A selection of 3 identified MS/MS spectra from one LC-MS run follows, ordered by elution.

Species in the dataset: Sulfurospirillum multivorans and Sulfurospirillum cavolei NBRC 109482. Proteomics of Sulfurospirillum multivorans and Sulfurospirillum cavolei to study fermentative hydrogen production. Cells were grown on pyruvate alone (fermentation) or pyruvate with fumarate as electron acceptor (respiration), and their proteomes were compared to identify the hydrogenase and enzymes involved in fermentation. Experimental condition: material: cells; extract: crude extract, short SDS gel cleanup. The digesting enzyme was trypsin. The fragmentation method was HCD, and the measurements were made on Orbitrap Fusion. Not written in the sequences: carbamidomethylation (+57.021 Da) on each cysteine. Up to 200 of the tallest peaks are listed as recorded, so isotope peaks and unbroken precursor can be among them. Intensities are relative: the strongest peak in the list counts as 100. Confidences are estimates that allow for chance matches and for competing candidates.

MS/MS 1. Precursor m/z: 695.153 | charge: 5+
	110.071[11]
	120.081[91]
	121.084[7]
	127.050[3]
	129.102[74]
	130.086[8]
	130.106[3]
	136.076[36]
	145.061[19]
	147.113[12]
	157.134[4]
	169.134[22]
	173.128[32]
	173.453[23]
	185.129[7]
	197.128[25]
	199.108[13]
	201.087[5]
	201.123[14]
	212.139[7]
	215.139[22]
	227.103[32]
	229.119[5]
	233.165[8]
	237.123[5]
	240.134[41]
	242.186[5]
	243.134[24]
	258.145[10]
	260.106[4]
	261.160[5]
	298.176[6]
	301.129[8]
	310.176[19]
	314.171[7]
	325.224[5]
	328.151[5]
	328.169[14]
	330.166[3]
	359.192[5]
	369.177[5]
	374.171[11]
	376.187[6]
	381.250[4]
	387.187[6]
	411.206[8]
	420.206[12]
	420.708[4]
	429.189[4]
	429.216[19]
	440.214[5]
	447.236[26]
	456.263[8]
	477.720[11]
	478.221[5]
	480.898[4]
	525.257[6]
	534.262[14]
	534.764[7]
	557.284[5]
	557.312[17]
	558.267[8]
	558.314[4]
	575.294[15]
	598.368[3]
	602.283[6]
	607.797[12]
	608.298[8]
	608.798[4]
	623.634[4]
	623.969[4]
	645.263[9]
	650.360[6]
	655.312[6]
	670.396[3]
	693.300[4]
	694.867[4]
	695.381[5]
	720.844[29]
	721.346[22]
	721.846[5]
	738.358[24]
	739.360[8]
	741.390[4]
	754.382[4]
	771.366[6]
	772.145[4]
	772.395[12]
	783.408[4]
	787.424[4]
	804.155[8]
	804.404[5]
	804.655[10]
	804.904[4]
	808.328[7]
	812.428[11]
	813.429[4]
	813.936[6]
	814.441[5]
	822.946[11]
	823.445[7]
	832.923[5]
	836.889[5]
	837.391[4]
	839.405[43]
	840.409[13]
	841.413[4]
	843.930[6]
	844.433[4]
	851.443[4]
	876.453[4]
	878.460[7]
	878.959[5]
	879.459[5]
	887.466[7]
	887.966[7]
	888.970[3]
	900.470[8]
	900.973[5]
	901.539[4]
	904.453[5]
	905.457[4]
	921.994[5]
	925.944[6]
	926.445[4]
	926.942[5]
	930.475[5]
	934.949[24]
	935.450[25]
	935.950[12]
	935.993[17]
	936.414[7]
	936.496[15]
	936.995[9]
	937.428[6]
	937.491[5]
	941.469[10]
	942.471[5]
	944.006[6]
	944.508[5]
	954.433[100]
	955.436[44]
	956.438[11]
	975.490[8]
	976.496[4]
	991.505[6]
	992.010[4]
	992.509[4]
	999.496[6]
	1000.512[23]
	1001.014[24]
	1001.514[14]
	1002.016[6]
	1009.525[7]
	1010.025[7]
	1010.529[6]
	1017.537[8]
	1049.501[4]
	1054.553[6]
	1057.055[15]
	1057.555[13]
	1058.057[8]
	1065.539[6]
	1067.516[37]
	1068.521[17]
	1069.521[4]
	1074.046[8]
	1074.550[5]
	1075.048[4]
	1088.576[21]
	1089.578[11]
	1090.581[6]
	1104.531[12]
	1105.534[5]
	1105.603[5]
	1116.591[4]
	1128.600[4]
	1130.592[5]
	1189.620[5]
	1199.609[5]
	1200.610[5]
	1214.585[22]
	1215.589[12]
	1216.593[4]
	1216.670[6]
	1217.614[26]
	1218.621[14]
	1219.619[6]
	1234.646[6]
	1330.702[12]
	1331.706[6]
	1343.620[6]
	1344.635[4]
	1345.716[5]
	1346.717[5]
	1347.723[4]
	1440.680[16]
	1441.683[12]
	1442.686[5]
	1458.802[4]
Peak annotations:
y1	147.11
y2	310.18
y3	447.24
y4	575.29
y5	738.36
y6	839.41
y6++	420.21
y7	954.43
y7++	477.72
y8	1067.52
y8++	534.26
y9	1214.59
y9++	607.80
y10	1343.62
y11	1440.68
y11++	720.84
y11+++	480.90
y12++	771.37
y13++	836.89
y13+++	558.27
y15++	934.95
y15+++	623.63
b2	145.06
b3	258.15
b4	387.19
y1-H2O	129.10
y1-NH3	130.09
y4-H2O	557.28
y7-H2O	936.41
y8-H2O	1049.50
y8-H2O++	525.26
y15-H2O++	925.94
b2-H2O	127.05
b3-H2O	240.13
b4-H2O	369.18
b5-H2O	440.21
a4	359.19
int. AL-CO	157.13
int. PV-CO	169.13
int. SL-CO	173.13
int. AL	185.13
int. PV	197.13
int. TP	199.11
int. EA	201.09
int. SL	201.12
int. LE-CO	215.14
int. PE	227.10
int. LD	229.12
int. FL-CO	233.17
int. LK	242.19
int. LE	243.13
int. FL	261.16
int. HY	301.13
int. LEA	314.17
int. KPV	325.22
int. TPE	328.15
int. PVM	328.17
int. SLE	330.17
int. PEF	374.17
int. FLD	376.19
int. YQH	429.19
int. PVMT	429.22
int. KPVM	456.26
int. PEFLD	602.28
int. PVMTPE	655.31
immonium H	110.07
immonium F	120.08
immonium Y	136.08
immonium F isotope	121.08
y1-H2O isotope	130.11
y6++ isotope	420.71
y7++ isotope	478.22
y8++ isotope	534.76
y9++ isotope	608.30
y9++ 2nd isotope	608.80
y15+++ isotope	623.97
y11++ isotope	721.35
y11++ 2nd isotope	721.85
y5 isotope	739.36
y13++ isotope	837.39
y6 isotope	840.41
y6 2nd isotope	841.41
y15-H2O++ isotope	926.45
y15-H2O++ 2nd isotope	926.94
y15++ isotope	935.45
y15++ 2nd isotope	935.95
y7 isotope	955.44
y7 2nd isotope	956.44
y8 isotope	1068.52
y8 2nd isotope	1069.52
y9 isotope	1215.59
y9 2nd isotope	1216.59
y11 isotope	1441.68
y11 2nd isotope	1442.69
Peptide matches:
1. GSLEALIRDNEYLKPVMTPEFLDTYQHYK picked at isotope +1 0.95
Mods: none | Matched intensity: 64% | Residues the ladder does not order: G1-S2, A5-K14, P15-V16

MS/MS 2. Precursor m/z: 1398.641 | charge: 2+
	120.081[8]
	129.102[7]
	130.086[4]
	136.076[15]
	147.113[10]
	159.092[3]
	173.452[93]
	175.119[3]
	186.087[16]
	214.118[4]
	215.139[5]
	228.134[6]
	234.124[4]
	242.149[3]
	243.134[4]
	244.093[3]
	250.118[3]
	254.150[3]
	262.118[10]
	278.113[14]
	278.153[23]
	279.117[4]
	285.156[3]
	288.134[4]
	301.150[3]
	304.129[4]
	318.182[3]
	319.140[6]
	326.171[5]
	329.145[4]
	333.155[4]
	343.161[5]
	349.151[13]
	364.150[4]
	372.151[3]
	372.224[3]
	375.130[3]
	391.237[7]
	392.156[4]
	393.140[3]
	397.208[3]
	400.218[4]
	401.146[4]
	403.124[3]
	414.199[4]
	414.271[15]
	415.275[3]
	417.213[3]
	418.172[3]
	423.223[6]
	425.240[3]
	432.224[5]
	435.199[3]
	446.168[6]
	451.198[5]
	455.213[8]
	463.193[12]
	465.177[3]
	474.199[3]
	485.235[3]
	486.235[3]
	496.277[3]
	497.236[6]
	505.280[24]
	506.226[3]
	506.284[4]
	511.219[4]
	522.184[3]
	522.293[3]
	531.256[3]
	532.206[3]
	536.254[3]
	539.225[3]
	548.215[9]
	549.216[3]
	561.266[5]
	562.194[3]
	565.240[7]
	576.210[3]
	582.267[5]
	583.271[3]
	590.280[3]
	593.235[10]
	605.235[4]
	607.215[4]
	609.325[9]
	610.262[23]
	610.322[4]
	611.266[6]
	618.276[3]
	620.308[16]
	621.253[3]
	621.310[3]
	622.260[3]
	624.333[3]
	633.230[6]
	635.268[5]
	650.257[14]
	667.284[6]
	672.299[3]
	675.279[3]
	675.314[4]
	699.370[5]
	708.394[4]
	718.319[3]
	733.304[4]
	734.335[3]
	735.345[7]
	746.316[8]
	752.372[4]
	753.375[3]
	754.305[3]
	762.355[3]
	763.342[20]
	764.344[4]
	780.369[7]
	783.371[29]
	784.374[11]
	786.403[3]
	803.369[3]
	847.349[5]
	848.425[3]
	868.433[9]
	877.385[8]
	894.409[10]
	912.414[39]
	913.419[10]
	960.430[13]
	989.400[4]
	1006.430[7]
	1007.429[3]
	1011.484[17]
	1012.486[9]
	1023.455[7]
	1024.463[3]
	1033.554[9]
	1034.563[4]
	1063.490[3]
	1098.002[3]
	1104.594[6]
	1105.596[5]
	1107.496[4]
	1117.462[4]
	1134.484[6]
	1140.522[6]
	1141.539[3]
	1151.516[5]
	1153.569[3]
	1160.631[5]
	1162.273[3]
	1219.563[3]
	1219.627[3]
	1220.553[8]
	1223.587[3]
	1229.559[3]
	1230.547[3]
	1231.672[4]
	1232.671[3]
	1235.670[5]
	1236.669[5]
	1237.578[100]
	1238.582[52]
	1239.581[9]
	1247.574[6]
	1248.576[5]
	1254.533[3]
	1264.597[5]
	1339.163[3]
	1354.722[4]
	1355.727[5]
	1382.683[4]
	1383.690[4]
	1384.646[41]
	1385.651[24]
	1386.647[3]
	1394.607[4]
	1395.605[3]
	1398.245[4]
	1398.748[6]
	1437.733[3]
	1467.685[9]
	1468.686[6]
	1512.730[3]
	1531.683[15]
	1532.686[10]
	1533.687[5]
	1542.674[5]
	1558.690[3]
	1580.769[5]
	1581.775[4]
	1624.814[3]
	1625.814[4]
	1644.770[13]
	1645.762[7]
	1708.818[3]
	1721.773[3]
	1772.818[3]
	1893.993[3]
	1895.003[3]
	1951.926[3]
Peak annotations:
y1	147.11
y2	278.15
y3	391.24
y4	505.28
y5	620.31
y6	783.37
y7	912.41
y8	1011.48
y9	1140.52
y10	1237.58
y11	1384.65
y12	1531.68
y13	1644.77
y14	1772.82
b2	186.09
b3	349.15
b4	463.19
b5	610.26
b6	667.28
b7	780.37
b8	894.41
b9	1023.46
b10	1151.52
b11	1264.60
b13	1558.69
y1-H2O	129.10
y1-NH3	130.09
y10-H2O	1219.56
y10-NH3	1220.55
y12-CH4SO	1467.69
y13-CH4SO	1580.77
y14-CH4SO	1708.82
b4-NH3	446.17
b5-NH3	593.24
b6-NH3	650.26
b7-H2O	762.36
b7-NH3	763.34
b8-NH3	877.39
b9-NH3	1006.43
b10-NH3	1134.48
b11-NH3	1247.57
b12-NH3	1394.61
a4	435.20
a5	582.27
a7	752.37
int. LN	228.13
int. NF-CO	234.12
int. QL	242.15
int. NE	244.09
int. NY-CO	250.12
int. NF	262.12
int. NY	278.11
int. GLN	285.16
int. FGL	318.18
int. NFG	319.14
int. PEV	326.17
int. DNI	343.16
int. NEQ	372.15
int. NYN	392.16
int. YDN	393.14
int. GLNE	414.20
int. NFGL	432.22
int. PEVE	455.21
int. DNIM	474.20
int. LNEQ	485.24
int. YDNI	506.23
int. EYDN	522.18
int. QLM[+15.9949]F	536.25
int. NYNF	539.23
int. PEVEY	618.28
int. PEVEYD	733.30
immonium F	120.08
immonium Y	136.08
int. NY isotope	279.12
y4 isotope	506.28
a5 isotope	583.27
b5 isotope	611.27
y5 isotope	621.31
a7 isotope	753.38
b7-NH3 isotope	764.34
y6 isotope	784.37
y7 isotope	913.42
b9-NH3 isotope	1007.43
y8 isotope	1012.49
b9 isotope	1024.46
y10 isotope	1238.58
y10 2nd isotope	1239.58
b11-NH3 isotope	1248.58
y11 isotope	1385.65
y11 2nd isotope	1386.65
b12-NH3 isotope	1395.61
y12-CH4SO isotope	1468.69
y12 isotope	1532.69
y12 2nd isotope	1533.69
y13-CH4SO isotope	1581.78
y13 isotope	1645.76
Peptide matches:
1. ANYNFGLNEQLM[+15.9949]FPEVEYDNIMK picked at isotope +1 0.99
Mods: oxidation on M12 | Matched intensity: 64% | Organism: Sulfurospirillum multivorans | Residues the ladder does not order: A1-N2

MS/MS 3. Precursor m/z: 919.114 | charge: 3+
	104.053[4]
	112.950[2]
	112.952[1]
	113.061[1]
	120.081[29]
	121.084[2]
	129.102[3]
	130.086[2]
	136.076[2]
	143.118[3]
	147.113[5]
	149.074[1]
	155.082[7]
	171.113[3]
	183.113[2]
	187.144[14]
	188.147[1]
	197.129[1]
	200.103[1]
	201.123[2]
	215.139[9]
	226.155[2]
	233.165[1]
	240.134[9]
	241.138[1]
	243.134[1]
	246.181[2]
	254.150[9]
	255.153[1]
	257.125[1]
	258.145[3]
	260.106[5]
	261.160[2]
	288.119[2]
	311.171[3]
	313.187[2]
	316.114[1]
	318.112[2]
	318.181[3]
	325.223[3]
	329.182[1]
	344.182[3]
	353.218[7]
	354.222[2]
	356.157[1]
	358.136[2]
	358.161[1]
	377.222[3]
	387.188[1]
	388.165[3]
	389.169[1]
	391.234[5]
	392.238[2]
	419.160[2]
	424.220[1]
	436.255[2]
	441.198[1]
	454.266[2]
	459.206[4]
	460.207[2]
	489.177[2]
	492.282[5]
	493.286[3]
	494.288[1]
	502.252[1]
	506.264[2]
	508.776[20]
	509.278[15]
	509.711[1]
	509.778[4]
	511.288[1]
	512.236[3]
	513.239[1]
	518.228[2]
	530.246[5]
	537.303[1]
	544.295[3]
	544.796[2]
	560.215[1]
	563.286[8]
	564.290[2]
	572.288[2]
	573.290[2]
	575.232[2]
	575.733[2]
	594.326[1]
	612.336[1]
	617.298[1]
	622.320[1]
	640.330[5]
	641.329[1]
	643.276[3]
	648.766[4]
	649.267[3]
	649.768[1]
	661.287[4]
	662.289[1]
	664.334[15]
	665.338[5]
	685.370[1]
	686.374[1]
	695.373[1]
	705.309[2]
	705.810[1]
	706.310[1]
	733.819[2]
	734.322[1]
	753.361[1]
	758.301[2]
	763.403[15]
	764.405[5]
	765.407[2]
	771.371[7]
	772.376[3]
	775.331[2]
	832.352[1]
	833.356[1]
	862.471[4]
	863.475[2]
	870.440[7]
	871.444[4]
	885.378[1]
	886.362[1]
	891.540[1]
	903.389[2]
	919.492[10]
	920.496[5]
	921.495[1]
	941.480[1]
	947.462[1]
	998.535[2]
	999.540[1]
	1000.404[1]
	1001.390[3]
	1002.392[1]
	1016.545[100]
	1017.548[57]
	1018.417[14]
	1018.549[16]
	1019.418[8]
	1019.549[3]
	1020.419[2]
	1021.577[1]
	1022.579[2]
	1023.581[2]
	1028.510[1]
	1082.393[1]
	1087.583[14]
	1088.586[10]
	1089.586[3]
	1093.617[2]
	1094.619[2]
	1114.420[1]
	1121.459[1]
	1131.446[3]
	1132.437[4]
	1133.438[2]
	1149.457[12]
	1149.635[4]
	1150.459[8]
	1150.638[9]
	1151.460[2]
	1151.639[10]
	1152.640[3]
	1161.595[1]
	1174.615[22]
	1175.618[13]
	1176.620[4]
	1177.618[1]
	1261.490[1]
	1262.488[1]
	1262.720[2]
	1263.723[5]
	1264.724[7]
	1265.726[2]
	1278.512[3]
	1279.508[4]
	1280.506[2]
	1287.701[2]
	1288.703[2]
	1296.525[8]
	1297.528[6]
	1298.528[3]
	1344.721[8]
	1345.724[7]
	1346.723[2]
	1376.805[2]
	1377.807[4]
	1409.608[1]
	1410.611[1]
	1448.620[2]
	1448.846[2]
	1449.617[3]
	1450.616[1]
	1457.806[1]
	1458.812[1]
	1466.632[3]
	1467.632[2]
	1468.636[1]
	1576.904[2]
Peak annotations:
y1	147.11
y2	246.18
y3	377.22
y4	506.26
y5	563.29
y6	664.33
y7	763.40
y8	862.47
y10	1016.55
y10++	508.78
y11	1087.58
y11++	544.30
y12	1174.62
y13	1287.70
y14	1344.72
y15	1457.81
b2	215.14
b3	344.18
b4	459.21
b5	530.25
b6	661.29
b7	775.33
b8	832.35
b9	903.39
b10	1018.42
b11	1149.46
b12	1296.53
b13	1409.61
b14	1466.63
y1-H2O	129.10
y1-NH3	130.09
y10-H2O	998.54
b2-H2O	197.13
b4-H2O	441.20
b5-H2O	512.24
b6-H2O	643.28
b7-NH3	758.30
b9-H2O	885.38
b9-NH3	886.36
b10-H2O	1000.40
b10-NH3	1001.39
b11-H2O	1131.45
b11-NH3	1132.44
b12-H2O	1278.51
b12-NH3	1279.51
b14-H2O	1448.62
b14-NH3	1449.62
a2	187.14
a5	502.25
a11	1121.46
int. LG-CO	143.12
int. PG	155.08
int. LG	171.11
int. LS-H2O	183.11
int. LS	201.12
int. FL-CO	233.17
int. GLS-H2O	240.13
int. LE	243.13
int. PGV	254.15
int. GLS	258.15
int. FL	261.16
int. TGE	288.12
int. EDA	316.11
int. DAM	318.11
int. FLG	318.18
int. GLSA	329.18
int. PGVV	353.22
int. NGAD	358.14
int. LED	358.16
int. VTGE	387.19
int. TGEM	419.16
int. PGVVT	454.27
int. PGVVTG	511.29
immonium M	104.05
immonium F	120.08
immonium F isotope	121.08
a2 isotope	188.15
int. GLS-H2O isotope	241.14
int. PGV isotope	255.15
int. PGVV isotope	354.22
b4 isotope	460.21
y10++ isotope	509.28
y10++ 2nd isotope	509.78
b5-H2O isotope	513.24
y11++ isotope	544.80
y5 isotope	564.29
b6 isotope	662.29
y6 isotope	665.34
y7 isotope	764.41
y7 2nd isotope	765.41
b8 isotope	833.36
y8 isotope	863.48
y10-H2O isotope	999.54
b10-NH3 isotope	1002.39
y10 isotope	1017.55
y10 2nd isotope	1018.55
b10 isotope	1019.42
y10 3rd isotope	1019.55
b10 2nd isotope	1020.42
y11 isotope	1088.59
y11 2nd isotope	1089.59
b11-NH3 isotope	1133.44
b11 isotope	1150.46
b11 2nd isotope	1151.46
y12 isotope	1175.62
y12 2nd isotope	1176.62
y12 3rd isotope	1177.62
b12-NH3 isotope	1280.51
y13 isotope	1288.70
b12 isotope	1297.53
b12 2nd isotope	1298.53
y14 isotope	1345.72
y14 2nd isotope	1346.72
b13 isotope	1410.61
b14-NH3 isotope	1450.62
y15 isotope	1458.81
b14 isotope	1467.63
b14 2nd isotope	1468.64
Peptide matches:
1. TLEDAMNGADMFLGLSAPGVVTGEMVK picked at isotope +2 0.99
Mods: none | Matched intensity: 76% | Organism: Sulfurospirillum multivorans | Residues the ladder does not order: T1-L2, P18-G19